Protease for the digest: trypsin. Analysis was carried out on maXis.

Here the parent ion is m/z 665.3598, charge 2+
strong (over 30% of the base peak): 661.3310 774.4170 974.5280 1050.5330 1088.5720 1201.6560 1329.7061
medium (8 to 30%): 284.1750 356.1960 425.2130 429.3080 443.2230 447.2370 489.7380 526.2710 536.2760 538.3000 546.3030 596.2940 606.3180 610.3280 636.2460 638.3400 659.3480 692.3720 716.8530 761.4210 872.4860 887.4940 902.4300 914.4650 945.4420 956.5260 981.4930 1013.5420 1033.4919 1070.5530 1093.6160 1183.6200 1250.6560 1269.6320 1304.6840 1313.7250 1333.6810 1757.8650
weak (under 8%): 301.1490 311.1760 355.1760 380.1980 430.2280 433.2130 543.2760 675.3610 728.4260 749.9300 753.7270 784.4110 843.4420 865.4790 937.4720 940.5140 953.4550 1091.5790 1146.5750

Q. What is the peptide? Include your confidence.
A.
  (cam)-ALNSIIDVYHK - fairly confident, 90%

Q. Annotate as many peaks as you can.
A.
1329.7061  precursor
1088.5720  y9
974.5280  y8
661.3310  y5
774.4170  y6
1201.6560  y10
887.4940  y7
443.2230  b4
1070.5530  y9-H2O
425.2130  b4-H2O
356.1960  b3
538.3000  b5-H2O
447.2370  y3
546.3030  y4
956.5260  y8-H2O
284.1750  y2
1183.6200  b10
536.2760  y9-NH3 2+
784.4110  b7
865.4790  b8-H2O